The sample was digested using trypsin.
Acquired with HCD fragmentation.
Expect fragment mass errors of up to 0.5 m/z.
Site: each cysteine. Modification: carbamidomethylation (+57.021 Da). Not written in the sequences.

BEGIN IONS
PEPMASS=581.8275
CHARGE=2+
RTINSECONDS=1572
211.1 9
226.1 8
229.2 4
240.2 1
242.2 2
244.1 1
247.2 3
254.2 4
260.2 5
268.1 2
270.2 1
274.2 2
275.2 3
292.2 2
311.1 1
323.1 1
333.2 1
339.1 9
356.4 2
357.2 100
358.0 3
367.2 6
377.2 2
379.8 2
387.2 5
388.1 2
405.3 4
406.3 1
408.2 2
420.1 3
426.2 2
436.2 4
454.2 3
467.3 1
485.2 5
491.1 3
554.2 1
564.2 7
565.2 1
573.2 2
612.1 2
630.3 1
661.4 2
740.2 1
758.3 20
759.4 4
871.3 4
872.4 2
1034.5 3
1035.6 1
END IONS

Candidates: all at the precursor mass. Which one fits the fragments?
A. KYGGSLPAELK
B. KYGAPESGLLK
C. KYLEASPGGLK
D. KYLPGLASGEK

Pick D, KYLPGLASGEK.

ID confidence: confident
Assignments: b2-H2O = 274.2, b2-NH3 = 275.2, b3-H2O = 387.2, b3 = 405.3, b3 isotope = 406.3, y4 = 420.1, y9++ = 436.2, b4-NH3 = 485.2, y5 = 491.1, y8 = 758.3, y8 isotope = 759.4, y9 = 871.3, y9 isotope = 872.4, y10 = 1034.5, y10 isotope = 1035.6